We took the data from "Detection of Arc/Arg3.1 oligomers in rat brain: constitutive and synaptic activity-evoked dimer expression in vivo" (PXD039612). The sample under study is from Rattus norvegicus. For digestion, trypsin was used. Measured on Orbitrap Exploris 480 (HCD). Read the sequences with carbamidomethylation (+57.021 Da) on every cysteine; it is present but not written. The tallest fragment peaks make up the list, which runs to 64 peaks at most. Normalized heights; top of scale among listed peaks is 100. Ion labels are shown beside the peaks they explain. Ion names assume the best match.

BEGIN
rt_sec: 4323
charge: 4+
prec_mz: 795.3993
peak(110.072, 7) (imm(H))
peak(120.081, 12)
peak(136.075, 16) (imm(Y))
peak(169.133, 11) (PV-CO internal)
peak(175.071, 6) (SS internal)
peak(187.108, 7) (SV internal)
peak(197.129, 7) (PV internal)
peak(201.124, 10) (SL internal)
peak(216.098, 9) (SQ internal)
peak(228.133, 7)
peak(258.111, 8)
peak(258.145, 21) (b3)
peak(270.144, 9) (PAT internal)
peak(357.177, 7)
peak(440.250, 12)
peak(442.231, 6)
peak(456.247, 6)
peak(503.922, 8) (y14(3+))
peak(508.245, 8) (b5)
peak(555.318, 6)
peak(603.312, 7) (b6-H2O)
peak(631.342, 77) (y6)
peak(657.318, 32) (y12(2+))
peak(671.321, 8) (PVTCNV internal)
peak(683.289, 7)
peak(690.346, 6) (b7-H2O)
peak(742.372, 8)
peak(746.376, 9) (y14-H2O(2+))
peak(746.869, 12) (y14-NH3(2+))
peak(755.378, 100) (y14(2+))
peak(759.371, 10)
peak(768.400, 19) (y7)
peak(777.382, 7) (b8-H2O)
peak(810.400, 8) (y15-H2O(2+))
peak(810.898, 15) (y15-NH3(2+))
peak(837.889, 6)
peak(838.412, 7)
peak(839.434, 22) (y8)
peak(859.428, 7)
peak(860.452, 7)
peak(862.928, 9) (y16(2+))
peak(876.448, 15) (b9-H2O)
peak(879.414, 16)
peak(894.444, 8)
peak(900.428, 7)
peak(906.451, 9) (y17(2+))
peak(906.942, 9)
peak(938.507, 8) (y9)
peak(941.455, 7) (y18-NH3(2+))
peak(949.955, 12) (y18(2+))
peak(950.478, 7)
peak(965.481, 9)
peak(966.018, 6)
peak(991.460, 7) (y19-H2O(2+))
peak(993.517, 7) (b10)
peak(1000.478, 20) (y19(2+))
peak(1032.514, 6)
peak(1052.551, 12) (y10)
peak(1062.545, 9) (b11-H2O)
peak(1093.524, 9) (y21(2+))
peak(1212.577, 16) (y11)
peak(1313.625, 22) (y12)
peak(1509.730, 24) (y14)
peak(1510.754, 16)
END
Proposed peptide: SGLYSLSSVVSVTSSSQPVTCNVAHPATNTK
ID confidence: 99%
Could also be: none
PTMs: only the fixed ones | Chemical formula: C134H220N38O49S | Calculated monoisotopic mass: 3177.5612 Da | Share of listed intensity explained: 76% | Precursor neutral mass: 3177.568 Da